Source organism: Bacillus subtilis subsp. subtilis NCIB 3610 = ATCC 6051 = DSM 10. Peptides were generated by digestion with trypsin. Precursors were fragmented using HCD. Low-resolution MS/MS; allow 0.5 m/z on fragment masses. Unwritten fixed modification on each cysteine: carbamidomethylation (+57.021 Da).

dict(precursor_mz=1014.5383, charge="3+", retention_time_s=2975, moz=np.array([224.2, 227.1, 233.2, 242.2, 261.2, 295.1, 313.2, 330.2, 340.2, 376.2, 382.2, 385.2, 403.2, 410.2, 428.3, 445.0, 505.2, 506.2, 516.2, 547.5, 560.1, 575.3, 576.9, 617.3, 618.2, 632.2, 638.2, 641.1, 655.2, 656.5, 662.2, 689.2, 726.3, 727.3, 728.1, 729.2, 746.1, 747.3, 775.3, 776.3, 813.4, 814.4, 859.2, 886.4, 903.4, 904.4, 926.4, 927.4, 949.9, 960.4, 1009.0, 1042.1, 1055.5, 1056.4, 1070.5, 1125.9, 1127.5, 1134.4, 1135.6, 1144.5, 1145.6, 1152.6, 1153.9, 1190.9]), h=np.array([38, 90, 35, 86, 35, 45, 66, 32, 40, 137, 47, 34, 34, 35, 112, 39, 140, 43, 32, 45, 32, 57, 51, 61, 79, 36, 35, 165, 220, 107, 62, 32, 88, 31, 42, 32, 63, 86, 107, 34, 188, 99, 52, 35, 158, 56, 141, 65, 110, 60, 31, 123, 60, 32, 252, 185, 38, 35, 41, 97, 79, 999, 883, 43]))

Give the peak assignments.
655.2 → y(6)
726.3 → y(7) +A
813.4 → y(8) +S
926.4 → y(9) +I
1055.5 → y(10) +E
1152.6 → y(11) +P
641.1 → y(12)++ +K
949.9 → y(17)++
1070.5 → y(20)++ +GPS
242.2 → b(2) +KL
313.2 → b(3) +A
428.3 → b(4) +D
575.3 → b(5) +F
662.2 → b(6) +S
775.3 → b(7) +L
903.4 → b(8) +Q
960.4 → b(9) +G
1144.5 → b(11) +PS
385.2 → y(3)-NH3
638.2 → y(6)-NH3
224.2 → b(2)-H2O
295.1 → b(3)-H2O
410.2 → b(4)-H2O
886.4 → b(8)-NH3
1127.5 → b(11)-NH3
747.3 → a(7)
727.3 → y(7) iso1
776.3 → b(7) iso1
814.4 → y(8) iso1
904.4 → b(8) iso1
927.4 → y(9) iso1
1056.4 → y(10) iso1
1145.6 → b(11) iso1

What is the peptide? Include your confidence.
KLADFSLQGPSPYDEIKPEISAPGVNIR [near certain]

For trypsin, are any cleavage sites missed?
1, C-terminal to K1.

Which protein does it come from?
Bacillopeptidase F (bpr, P16397), residues 409 to 436.